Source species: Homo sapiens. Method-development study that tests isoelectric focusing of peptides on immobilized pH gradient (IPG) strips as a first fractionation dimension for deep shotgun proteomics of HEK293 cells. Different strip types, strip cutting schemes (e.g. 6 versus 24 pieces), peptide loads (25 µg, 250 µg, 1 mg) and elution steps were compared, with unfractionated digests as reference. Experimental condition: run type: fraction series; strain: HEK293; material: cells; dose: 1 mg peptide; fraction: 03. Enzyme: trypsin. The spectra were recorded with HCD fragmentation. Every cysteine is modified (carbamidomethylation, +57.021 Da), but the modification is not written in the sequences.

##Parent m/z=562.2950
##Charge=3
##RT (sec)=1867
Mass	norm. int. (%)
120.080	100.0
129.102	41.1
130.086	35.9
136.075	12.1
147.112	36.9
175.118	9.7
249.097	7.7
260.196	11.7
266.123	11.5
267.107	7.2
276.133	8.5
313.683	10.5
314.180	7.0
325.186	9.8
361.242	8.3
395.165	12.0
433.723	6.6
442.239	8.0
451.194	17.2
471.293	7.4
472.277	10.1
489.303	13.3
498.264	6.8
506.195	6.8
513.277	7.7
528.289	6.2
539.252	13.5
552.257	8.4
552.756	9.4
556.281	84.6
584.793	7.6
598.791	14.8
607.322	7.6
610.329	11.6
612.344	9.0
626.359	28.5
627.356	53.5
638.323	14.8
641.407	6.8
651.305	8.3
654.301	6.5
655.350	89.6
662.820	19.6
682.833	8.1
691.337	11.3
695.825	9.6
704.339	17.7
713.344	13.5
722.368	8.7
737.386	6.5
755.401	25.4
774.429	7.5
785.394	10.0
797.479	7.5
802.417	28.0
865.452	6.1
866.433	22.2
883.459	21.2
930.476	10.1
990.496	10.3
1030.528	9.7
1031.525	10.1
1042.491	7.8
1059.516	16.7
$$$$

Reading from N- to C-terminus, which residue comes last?
Lysine (K)

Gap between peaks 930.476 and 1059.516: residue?
For a gap of 129.040, the match is glutamate (E), with residue mass 129.043.

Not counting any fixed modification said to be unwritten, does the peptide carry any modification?
Yes, as follows: carbamylation on the N-terminus.

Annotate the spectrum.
{"147.112": "y1 +K", "260.196": "y2 +L", "361.242": "y3 +T", "489.303": "y4 +Q", "626.359": "y5 +H", "313.683": "y5^2", "755.401": "y6 +E", "883.459": "y7 +Q", "1030.528": "y8 +F", "442.239": "b3 +[Carbamyl]-LRE", "556.281": "b4 +N", "655.350": "b5 +V", "802.417": "b6 +F", "930.476": "b7 +Q", "1059.516": "b8 +E", "598.791": "b9^2 +H", "662.820": "b10^2 +Q", "713.344": "b11^2 +T", "130.086": "y1-NH3", "471.293": "y4-H2O", "472.277": "y4-NH3", "737.386": "y6-H2O", "865.452": "y7-H2O", "866.433": "y7-NH3", "433.723": "y7-NH3^2", "539.252": "b4-NH3", "638.323": "b5-NH3", "785.394": "b6-NH3", "1042.491": "b8-NH3", "654.301": "b10-NH3^2", "704.339": "b11-H2O^2", "129.102": "a1", "528.289": "a4", "627.356": "a5", "1031.525": "a8", "249.097": "int EH-H2O", "266.123": "int HQ", "267.107": "int EH", "276.133": "int FQ", "395.165": "int QEH", "120.080": "immonium F"}

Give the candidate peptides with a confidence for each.
[Carbamyl]-LRENVFQEHQTLK [confident]

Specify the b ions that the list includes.
b3, b4, b5, b6, b7, b8, b9, b10 and b11.

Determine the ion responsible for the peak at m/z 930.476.
The ion b7 gives the peak at m/z 930.476; it corresponds to the first 7 residues (LRENVFQ), charge 1+.

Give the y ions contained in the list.
y1, y2, y3, y4, y5, y6, y7 and y8.